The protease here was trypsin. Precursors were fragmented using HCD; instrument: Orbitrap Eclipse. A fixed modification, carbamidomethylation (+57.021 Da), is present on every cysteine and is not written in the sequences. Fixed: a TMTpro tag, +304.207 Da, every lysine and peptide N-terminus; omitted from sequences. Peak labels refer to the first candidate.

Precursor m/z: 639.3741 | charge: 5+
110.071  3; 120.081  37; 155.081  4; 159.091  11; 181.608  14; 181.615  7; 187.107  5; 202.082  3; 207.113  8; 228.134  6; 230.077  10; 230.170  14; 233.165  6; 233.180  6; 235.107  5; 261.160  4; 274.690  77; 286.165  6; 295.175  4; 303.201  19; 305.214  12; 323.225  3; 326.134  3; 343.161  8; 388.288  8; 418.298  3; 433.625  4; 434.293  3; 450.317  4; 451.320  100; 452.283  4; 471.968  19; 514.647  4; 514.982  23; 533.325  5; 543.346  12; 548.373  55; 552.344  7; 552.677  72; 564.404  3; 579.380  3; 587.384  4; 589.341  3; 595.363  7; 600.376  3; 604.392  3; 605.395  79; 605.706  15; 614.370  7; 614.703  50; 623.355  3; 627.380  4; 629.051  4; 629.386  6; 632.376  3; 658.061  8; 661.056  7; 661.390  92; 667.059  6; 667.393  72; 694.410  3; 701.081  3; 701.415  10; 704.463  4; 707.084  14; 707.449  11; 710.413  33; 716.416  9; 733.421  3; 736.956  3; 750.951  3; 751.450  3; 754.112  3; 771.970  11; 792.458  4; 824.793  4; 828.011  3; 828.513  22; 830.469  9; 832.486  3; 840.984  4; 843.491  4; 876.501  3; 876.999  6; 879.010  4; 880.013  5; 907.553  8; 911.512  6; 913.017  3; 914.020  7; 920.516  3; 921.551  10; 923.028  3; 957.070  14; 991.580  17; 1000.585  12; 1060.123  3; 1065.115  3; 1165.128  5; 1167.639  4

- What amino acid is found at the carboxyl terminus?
  Lysine, K.

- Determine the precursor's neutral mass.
  Using (m/z − 1.00728) × 5, the mass is 3191.834 Da.

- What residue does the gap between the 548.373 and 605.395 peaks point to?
  Peak-to-peak difference 57.022; matches glycine (G), residue mass 57.021.

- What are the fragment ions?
  y1 451.320, y2 548.373, y2(2+) 274.690, y3 605.395, y3(2+) 303.201, y4 704.463, b3(3+) 433.625, b4(2+) 707.449, b4(3+) 471.968, b5(2+) 771.970, b5(3+) 514.982, b6(2+) 828.513, b6(3+) 552.677, b7(2+) 921.551, b7(3+) 614.703, b8(2+) 957.070, b9(2+) 1000.585, b9(3+) 667.393, b10(3+) 716.416, b11(3+) 754.112, b13(3+) 830.469, y1-NH3 434.293, y3-H2O 587.384, b9-H2O(2+) 991.580, b10-H2O(2+) 1065.115, int. GP 155.081, int. ND-CO 202.082, int. SF-CO 207.113, int. LN 228.134, int. ND 230.077, int. FL-CO 233.165, int. SF 235.107, int. FL 261.160, int. LND 343.161, imm F 120.081, imm W 159.091, intact tag 305.214

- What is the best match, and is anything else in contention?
    KKEDELWASFLNDVGPK [0.99]

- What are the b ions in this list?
  b3, b4, b5, b6, b7, b8, b9, b10, b11 and b13.